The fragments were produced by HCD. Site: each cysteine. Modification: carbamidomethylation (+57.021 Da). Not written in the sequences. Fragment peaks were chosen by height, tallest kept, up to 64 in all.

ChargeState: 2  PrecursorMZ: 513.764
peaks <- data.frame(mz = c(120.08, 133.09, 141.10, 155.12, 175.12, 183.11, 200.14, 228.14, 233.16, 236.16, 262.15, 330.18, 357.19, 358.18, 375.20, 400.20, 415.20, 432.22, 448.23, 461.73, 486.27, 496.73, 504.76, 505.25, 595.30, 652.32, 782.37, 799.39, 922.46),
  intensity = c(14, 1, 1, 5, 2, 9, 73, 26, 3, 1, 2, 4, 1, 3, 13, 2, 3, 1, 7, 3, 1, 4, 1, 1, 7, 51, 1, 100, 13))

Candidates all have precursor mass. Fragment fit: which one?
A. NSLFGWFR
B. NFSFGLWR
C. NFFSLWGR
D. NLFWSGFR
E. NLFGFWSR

E. Count the b and y ions that match: 1 for A, 1 for B, 1 for C, 6 for D and 10 for E.

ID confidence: 99%
Marked peaks: Imm-F (120.08) | y1 (175.12) | a2 (200.14) | b2 (228.14) | y2 (262.15) | b3-H2O (357.19) | b3-NH3 (358.18) | b3 (375.20) | y6^2 (400.20) | b4-NH3 (415.20) | b4 (432.22) | y3 (448.23) | p-H2O^2 (504.76) | p-NH3^2 (505.25) | y4 (595.30) | y5 (652.32) | y6-NH3 (782.37) | y6 (799.39)